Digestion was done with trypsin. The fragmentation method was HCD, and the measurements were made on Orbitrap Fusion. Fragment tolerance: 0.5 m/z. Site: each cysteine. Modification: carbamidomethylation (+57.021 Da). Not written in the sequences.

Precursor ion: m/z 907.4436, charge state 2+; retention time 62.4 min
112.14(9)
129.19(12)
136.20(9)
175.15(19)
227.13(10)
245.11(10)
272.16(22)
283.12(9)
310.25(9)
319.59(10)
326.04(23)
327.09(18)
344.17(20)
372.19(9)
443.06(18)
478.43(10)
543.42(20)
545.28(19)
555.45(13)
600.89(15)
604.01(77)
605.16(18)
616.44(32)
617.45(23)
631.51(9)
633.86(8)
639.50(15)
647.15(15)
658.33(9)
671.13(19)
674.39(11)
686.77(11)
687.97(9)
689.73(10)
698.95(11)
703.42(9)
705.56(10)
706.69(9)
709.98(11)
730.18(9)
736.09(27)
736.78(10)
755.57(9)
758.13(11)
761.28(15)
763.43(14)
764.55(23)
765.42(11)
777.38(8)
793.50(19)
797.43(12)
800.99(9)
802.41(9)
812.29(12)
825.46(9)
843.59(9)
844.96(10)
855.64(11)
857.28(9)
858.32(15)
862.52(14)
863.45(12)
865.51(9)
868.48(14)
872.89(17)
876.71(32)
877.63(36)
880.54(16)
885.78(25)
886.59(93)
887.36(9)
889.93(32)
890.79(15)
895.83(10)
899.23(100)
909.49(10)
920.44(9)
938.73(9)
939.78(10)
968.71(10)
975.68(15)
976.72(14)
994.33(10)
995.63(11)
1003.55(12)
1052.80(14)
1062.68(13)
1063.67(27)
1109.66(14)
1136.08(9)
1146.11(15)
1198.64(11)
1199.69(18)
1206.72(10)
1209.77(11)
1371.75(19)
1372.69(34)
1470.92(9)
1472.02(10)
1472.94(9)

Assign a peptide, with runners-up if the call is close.
(+43.01)-GGSVVGDHSVIFAGPSER
Chance of being right: 0.85

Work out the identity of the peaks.
175.15 [y1] | 545.28 [y5] | 616.44 [y6] | 763.43 [y7] | 876.71 [y8] | 975.68 [y9] | 1062.68 [y10] | 1199.69 [y11] | 1371.75 [y13] | 1470.92 [y14] | 736.09 [y14^2] | 245.11 [b3] | 344.17 [b4] | 1198.64 [b12] | 227.13 [b3-H2O] | 920.44 [b10-H2O] | 1472.02 [y14+i]

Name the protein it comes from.
4-hydroxy-tetrahydrodipicolinate reductase (dapB, A0A1S1P516), residues 208 to 225.

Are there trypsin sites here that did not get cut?
None present.

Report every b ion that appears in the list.
b3, b4 and b12.

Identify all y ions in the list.
y1, y5, y6, y7, y8, y9, y10, y11, y13 and y14.